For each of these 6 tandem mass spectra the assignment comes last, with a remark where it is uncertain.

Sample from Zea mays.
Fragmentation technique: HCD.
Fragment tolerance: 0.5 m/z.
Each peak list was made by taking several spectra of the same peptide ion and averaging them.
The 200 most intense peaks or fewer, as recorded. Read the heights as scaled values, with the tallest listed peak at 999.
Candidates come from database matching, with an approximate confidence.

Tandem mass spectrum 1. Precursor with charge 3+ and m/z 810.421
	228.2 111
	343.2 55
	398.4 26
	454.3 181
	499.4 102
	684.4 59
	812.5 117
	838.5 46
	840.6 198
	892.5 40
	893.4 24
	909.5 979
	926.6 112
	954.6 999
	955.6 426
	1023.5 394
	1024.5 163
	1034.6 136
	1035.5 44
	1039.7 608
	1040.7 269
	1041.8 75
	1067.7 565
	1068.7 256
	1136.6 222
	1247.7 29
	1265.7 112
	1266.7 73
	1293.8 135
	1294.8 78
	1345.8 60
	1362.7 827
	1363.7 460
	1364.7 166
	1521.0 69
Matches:
* TRLQIDINIPELNPEMDVYR [probable]
PTMs: none | Explained intensity: 86%
Assignments: b8 (954.6), y7 (909.5), y11 (1362.7), a9 (1039.7), b9 (1067.7), y11 isotope (1363.7), b8 isotope (955.6), y8 (1023.5), b9 isotope (1068.7), y9 (1136.6), b7 (840.6), y8 isotope (1024.5), b11 (1293.8), y6 (812.5), a8 (926.6), y10 (1265.7), b4 (499.4), b11 isotope (1294.8), y10 isotope (1266.7), b13 (1521.0), y11-NH3 (1345.8), a3 (343.2), y7-NH3 (892.5), y10-H2O (1247.7), y7-NH3 isotope (893.4)

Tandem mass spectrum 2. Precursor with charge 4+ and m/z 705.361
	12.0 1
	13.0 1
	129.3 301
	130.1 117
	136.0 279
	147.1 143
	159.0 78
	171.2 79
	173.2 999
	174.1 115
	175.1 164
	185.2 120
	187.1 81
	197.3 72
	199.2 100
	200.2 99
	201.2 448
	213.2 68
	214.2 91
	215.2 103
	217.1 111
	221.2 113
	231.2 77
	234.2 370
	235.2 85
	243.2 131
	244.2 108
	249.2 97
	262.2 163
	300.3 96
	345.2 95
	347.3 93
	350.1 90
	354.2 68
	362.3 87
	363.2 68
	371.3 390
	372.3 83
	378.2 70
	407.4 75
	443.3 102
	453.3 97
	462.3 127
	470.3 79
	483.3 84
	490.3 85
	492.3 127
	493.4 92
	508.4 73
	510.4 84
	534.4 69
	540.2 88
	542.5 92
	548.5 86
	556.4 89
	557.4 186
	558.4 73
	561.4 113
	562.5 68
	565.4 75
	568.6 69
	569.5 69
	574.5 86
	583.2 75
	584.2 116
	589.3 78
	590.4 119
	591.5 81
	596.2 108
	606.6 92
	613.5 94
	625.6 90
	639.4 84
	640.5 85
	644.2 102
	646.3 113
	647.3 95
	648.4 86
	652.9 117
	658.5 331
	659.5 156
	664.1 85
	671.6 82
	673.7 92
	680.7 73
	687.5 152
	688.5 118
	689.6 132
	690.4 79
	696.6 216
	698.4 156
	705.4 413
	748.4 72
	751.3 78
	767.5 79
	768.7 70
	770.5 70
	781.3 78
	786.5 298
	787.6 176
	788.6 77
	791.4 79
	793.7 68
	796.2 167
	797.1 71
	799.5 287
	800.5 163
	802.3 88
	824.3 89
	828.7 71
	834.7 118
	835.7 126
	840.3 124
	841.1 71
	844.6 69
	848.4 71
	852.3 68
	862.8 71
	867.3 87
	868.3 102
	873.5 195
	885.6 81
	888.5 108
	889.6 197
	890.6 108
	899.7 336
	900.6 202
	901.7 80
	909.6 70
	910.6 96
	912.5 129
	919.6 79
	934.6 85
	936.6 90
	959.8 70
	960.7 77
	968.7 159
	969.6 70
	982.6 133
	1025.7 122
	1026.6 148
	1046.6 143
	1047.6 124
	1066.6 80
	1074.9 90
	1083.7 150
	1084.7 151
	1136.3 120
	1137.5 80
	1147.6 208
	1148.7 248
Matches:
* SIVNQQVIHETDIDAQ(deam)NITHVDISK [uncertain]
* SIVNQQ(deam)VIHETDIDAQNITHVDISK [outside chance]
* SIVNQQVIHETDIDAQN(deam)ITHVDISK [outside chance]
* SIVN(deam)QQVIHETDIDAQNITHVDISK [outside chance]
The site of the modification is ambiguous.
Assignments for the leading candidate: a2 (173.2), b2 (201.2), y2 (234.2), y1-H2O (129.3), y7 (799.5), b10 (1148.7), y7 isotope (800.5), y6 (698.4), y9 (1026.6), y1 (147.1), y8 (912.5), y4 (462.3), y18^2 (1025.7), y5 (561.4), b3 (300.3), y3 (347.3), b11^2 (625.6), b9^2 (510.4), y12^2 (671.6)

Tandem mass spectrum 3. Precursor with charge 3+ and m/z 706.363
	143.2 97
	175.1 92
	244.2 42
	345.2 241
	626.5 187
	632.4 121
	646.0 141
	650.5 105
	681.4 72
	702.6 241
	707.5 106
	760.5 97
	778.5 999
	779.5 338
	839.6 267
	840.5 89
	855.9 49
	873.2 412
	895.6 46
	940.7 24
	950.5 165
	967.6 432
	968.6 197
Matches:
* SN(deam)GIQNVLALRGDPPHGQDK [favoured]
* SNGIQN(deam)VLALRGDPPHGQDK [outside chance]
* SNGIQ(deam)NVLALRGDPPHGQDK [outside chance]
The site of the modification is ambiguous.
Assignments for the leading candidate: y7 (778.5), y16^2 (873.2), y7 isotope (779.5), a4 (345.2), y13^2 (702.6), y9 (950.5), y12^2 (646.0), y7-H2O (760.5), a2 (175.1), y6 (681.4), y2-H2O (244.2)

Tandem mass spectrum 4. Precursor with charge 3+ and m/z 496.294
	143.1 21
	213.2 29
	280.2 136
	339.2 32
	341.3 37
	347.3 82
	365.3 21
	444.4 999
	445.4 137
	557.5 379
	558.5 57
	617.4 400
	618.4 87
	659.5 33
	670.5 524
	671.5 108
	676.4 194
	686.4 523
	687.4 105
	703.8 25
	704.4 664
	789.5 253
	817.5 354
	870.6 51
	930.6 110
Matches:
* RTVMESIIIPTVK [secure]
PTMs: none | Explained intensity: 94%
Assignments: y4 (444.4), b6 (704.4), y6 (670.5), b6-H2O (686.4), b5 (617.4), y5 (557.5), b7 (817.5), a7 (789.5), a6 (676.4), y4 isotope (445.4), b8 (930.6), y6 isotope (671.5), b6-H2O isotope (687.4), b5 isotope (618.4), y3 (347.3), y5 isotope (558.5), y8 (870.6), b3-H2O (339.2)

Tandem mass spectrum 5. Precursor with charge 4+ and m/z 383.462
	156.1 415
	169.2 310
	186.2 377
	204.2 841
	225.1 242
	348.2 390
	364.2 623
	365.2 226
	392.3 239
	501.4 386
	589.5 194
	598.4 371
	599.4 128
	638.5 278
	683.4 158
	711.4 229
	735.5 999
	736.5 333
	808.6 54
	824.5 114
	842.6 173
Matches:
* TVTIEDHPHLLAGK [probable]
PTMs: none | Explained intensity: 45%
Assignments: y7 (735.5), y2 (204.2), y5 (501.4), y2-H2O (186.2), y7 isotope (736.5), y6 (638.5)

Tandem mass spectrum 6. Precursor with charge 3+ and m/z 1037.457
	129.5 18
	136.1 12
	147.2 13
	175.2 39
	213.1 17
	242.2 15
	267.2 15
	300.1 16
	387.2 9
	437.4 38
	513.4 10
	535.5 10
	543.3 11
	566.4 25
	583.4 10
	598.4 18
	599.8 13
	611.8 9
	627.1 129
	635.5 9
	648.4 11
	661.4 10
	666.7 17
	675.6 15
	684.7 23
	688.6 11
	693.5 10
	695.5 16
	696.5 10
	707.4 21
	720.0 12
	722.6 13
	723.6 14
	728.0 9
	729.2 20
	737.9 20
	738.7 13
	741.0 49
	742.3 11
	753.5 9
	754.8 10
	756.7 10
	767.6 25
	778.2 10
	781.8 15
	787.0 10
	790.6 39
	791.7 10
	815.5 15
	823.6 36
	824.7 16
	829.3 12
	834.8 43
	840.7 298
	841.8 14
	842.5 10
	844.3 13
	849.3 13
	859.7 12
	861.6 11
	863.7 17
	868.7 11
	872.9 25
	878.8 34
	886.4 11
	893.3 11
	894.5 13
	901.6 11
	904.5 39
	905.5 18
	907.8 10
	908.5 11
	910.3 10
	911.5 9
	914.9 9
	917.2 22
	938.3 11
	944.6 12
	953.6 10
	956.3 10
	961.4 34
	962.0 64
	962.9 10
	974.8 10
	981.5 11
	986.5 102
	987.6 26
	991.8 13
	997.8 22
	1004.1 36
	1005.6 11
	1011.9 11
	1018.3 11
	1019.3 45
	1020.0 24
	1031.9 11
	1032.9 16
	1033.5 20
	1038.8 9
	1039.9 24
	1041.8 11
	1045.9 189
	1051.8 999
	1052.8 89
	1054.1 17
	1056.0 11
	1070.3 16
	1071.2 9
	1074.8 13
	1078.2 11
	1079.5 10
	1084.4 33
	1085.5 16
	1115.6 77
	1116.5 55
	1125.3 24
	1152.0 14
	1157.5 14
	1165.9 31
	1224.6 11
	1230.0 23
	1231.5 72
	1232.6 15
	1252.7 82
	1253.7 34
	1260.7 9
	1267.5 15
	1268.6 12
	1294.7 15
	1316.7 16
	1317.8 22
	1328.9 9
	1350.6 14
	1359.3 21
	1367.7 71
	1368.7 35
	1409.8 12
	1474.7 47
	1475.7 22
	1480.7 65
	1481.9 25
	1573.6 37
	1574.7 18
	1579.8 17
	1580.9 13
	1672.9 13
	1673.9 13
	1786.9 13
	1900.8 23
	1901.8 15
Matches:
* TSSSNN(deam)GGRPDDGGEVVLDHEYQEEYVR [favoured]
* TSSSN(deam)NGGRPDDGGEVVLDHEYQEEYVR [outside chance]
The site of the modification is ambiguous.
Assignments for the leading candidate: y22^3 (840.7), y9^2 (627.1), y7 (986.5), y9 (1252.7), y8 (1115.6), y21^2 (1231.5), y10 (1367.7), y11 (1480.7), y8 isotope (1116.5), y11^2 (741.0), y17^2 (1019.3), y12^2 (790.6), y14^2 (904.5), y1 (175.2), y3 (437.4), y6 (823.6), y10 isotope (1368.7), y16^2 (961.4), y23^3 (878.8), y9 isotope (1253.7), y7 isotope (987.6), y4 (566.4), y11 isotope (1481.9), y19^2 (1125.3), y23^2 (1317.8), y6 isotope (824.7)